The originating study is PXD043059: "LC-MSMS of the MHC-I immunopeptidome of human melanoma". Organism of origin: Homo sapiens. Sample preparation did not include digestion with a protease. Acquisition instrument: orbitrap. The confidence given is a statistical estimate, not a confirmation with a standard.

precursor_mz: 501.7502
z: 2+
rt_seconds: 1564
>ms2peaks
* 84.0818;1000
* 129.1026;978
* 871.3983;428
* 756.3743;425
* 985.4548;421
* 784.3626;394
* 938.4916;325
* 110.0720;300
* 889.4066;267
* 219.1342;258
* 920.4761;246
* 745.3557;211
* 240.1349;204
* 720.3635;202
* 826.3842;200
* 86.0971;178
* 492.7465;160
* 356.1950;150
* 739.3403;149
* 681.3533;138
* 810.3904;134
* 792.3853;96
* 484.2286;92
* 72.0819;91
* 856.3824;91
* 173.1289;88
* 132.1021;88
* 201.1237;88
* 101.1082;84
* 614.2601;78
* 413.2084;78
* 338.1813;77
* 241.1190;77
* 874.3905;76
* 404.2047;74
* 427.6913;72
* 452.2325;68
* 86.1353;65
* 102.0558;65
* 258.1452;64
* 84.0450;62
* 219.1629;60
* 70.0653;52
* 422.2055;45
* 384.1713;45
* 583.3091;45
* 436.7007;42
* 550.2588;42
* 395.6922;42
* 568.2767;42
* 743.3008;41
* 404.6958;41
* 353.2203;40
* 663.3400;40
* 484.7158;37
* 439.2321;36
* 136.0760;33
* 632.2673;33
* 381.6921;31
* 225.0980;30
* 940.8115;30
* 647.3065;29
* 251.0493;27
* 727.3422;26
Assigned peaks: {"132.1021": "y1", "219.1342": "y2", "356.1950": "y3", "632.2673": "y5", "745.3557": "y6", "874.3905": "y7", "258.1452": "b2", "647.3065": "b5", "784.3626": "b6", "871.3983": "b7", "201.1237": "y2-H2O", "338.1813": "y3-H2O", "439.2321": "y4-CH4SO", "568.2767": "y5-CH4SO", "614.2601": "y5-H2O", "681.3533": "y6-CH4SO", "727.3422": "y6-H2O", "856.3824": "y7-H2O", "240.1349": "b2-H2O", "241.1190": "b2-NH3", "353.2203": "b3-H2O", "583.3091": "b5-CH4SO", "720.3635": "b6-CH4SO", "384.1713": "b6-NH3^2+", "427.6913": "b7-NH3^2+", "101.1082": "a1", "756.3743": "a6", "492.7465": "p-H2O^2+", "84.0450": "imm. E-H2O", "84.0818": "imm. K-NH3", "86.0971": "imm. L/I", "102.0558": "imm. E", "110.0720": "imm. H"}
Shortlist: {"KELEM[Oxidation]HSL": 0.50, "KEIEM[Oxidation]HSI": 0.50}
I/L variants: identical fragment masses.